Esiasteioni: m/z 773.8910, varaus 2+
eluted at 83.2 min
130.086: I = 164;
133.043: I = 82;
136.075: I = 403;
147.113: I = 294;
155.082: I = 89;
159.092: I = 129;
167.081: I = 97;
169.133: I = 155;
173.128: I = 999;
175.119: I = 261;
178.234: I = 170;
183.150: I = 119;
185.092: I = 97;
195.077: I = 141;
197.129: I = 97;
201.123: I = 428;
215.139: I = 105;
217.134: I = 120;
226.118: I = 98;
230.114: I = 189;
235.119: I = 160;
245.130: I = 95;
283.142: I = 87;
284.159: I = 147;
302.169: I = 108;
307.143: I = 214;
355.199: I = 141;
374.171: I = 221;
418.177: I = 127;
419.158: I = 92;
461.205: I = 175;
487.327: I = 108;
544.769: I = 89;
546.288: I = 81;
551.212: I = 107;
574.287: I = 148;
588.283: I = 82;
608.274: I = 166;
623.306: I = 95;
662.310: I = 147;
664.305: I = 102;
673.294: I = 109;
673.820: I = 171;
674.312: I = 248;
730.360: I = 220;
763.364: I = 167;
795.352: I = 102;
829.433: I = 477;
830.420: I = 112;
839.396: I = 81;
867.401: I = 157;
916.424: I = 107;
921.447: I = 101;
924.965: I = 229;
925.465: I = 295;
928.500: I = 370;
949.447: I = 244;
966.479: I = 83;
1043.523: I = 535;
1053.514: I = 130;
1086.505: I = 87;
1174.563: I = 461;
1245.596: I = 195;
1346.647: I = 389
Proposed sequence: TVTAMDVVY(+79.97)ALKR (prob. 0.99)
PTMs: phosphorylation on Y9
Elemental formula: C65H112N17O22PS
Calculated mass: 1545.7626 Da
Matched intensity: 47%
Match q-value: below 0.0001
Residues whose order the peaks leave open: T1-V2, A10-K12
Fragment ions: imm. Y (136.075), a2 (173.128), y1 (175.119), b2 (201.123), b3-H2O (284.159), b3 (302.169), b4-H2O (355.199), int(TAMD) (419.158), y4 (487.327), y10^2+ (623.306), y11^2+ (673.820), y5 (730.360), y6 (829.433), y7 (928.500), y8 (1043.523), y9 (1174.563), y10 (1245.596), y11 (1346.647)

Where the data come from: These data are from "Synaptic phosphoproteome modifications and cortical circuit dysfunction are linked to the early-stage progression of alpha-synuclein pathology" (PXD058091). organism=Mus musculus. Sample details: strain: C57; material: sensorimotor cortex homogenate; treatment: monomeric alpha-synuclein (control); time: 3 months post-injection; extract: phosphopeptide enrichment (PolyMAC). Protease used: trypsin. MS/MS on Orbitrap Fusion Lumos, fragmentation by HCD.